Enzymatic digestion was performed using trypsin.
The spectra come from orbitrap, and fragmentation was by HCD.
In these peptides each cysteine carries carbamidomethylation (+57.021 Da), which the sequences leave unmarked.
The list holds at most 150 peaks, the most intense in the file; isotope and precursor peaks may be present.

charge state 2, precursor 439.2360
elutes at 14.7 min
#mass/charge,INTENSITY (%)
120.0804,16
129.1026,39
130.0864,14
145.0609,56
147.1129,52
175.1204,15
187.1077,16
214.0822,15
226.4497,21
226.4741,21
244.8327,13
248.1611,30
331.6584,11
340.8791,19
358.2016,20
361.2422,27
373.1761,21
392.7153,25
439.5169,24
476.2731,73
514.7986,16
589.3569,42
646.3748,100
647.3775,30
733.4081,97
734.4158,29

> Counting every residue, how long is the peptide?
The peptide has 9 residues.

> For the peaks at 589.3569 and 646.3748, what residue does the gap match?
The residue matching the gap of 57.0179 is glycine (G), residue mass 57.0215.

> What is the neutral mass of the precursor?
876.457 Da, from (m/z − 1.00728) × 2.

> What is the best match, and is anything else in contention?
GSSGIDLTK, 0.99

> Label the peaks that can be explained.
m/z 646.3748: y6
m/z 733.4081: y7
m/z 476.2731: y4
m/z 145.0609: b2
m/z 147.1129: y1
m/z 589.3569: y5
m/z 129.1026: y1-18
m/z 248.1611: y2
m/z 647.3775: y6 M+1
m/z 734.4158: y7 M+1
m/z 361.2422: y3
m/z 358.2016: y7-18^2+
m/z 214.0822: b3-18
m/z 130.0864: y1-17

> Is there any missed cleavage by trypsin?
Zero missed sites.

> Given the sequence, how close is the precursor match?
Theoretical m/z 439.2349; mass error +2.5 ppm.

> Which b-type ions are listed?
b2.

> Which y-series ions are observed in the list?
y1, y2, y3, y4, y5, y6 and y7.